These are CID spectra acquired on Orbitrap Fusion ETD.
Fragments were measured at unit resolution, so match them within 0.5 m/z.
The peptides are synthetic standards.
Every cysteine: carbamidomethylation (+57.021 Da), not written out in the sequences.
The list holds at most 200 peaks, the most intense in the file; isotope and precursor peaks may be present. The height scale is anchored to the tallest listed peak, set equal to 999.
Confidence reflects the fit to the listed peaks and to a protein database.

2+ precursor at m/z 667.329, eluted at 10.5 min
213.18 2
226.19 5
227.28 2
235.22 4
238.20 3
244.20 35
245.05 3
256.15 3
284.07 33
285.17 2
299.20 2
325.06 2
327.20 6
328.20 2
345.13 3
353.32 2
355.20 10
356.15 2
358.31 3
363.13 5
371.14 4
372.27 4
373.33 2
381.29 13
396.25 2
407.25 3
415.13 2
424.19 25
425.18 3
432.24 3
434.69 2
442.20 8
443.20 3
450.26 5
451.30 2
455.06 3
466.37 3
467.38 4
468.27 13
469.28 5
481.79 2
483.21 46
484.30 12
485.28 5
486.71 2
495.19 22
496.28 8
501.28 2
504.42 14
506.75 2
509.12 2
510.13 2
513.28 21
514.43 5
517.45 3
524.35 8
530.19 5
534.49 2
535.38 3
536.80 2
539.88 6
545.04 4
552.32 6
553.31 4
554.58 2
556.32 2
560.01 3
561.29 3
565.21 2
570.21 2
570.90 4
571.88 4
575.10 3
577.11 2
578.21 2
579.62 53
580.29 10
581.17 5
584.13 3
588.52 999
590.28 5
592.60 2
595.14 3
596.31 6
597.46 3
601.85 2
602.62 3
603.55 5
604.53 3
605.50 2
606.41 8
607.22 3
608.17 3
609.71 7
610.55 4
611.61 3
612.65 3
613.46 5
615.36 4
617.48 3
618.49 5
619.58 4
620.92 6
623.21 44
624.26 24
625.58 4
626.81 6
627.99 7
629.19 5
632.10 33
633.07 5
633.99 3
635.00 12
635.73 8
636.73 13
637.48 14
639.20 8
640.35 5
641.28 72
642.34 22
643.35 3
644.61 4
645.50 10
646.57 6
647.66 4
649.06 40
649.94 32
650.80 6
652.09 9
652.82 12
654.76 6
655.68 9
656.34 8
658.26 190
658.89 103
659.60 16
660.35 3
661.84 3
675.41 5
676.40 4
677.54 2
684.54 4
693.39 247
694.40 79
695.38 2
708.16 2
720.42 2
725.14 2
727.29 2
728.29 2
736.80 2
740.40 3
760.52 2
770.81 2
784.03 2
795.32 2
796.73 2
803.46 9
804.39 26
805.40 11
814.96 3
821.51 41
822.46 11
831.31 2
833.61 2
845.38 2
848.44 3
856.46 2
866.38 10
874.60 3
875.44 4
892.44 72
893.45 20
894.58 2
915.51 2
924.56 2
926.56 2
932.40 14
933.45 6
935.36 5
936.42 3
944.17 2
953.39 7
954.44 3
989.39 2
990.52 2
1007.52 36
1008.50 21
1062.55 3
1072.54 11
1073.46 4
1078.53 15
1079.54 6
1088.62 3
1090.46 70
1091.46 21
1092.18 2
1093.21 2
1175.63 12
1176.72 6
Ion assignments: [(588.52, "y11(2+)"), (693.39, "y6"), (658.26, "p-H2O(2+)"), (694.40, "y6 isotope"), (641.28, "b7"), (892.44, "y8"), (1090.46, "b11"), (623.21, "b7-H2O"), (821.51, "y7"), (1007.52, "y9"), (244.20, "y2"), (804.39, "y7-NH3"), (424.19, "b5-H2O"), (642.34, "b7 isotope"), (1091.46, "b11 isotope"), (1008.50, "y9 isotope"), (513.28, "b6"), (893.45, "y8 isotope"), (822.46, "y7 isotope"), (805.40, "y7-NH3 isotope"), (514.43, "b6 isotope"), (425.18, "b5-H2O isotope")]
Peptide call: ASPADAQPQSHPK
Est. probability: 0.99
Chemical formula: C56H88N18O20; Calculated mass: 1332.6422 Da; Backbone bonds with an ion: 6 of 12; Measured neutral mass: 1332.643 Da; Order taken from the database: A1-S2, P3-A4, P8-H11, P12-K13